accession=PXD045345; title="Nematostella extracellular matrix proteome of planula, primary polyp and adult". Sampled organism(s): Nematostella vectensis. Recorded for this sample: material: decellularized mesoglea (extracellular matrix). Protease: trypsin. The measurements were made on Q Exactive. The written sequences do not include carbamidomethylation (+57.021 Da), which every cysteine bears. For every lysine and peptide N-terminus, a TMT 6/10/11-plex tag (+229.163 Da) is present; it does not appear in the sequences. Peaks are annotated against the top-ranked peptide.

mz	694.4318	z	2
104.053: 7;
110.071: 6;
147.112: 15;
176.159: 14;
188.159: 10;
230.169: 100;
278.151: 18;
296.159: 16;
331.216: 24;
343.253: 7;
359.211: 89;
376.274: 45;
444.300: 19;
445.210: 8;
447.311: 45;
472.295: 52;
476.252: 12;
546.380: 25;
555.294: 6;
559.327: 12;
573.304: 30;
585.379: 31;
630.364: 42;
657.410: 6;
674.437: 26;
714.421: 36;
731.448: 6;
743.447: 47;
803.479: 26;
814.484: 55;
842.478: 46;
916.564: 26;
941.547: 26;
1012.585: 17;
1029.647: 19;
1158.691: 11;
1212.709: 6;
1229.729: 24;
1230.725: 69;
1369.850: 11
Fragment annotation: 376.274 y1, 447.311 y2, 546.380 y3, 674.437 y4, 803.479 y5, 916.564 y6, 1029.647 y7, 359.211 b1, 472.295 b2, 585.379 b3, 714.421 b4, 842.478 b5, 941.547 b6, 1012.585 b7, 657.410 y4-NH3, 331.216 a1, 444.300 a2, 814.484 a5, 230.169 tag ion
Proposed sequence: EILEQVAK
Reliability: high
Modified residues: only the fixed ones
Theoretical neutral mass: 1386.8488 Da
Mass error: +0.2 ppm
Share of listed intensity explained: 65%
Cleavages seen: 7 of 7
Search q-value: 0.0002
Protein: Major facilitator superfamily (MFS) profile domain-containing protein (NEMVEDRAFT_v1g170798, A7SHW3)
Measured neutral mass: 1386.849 Da
Residues whose order the peaks leave open: none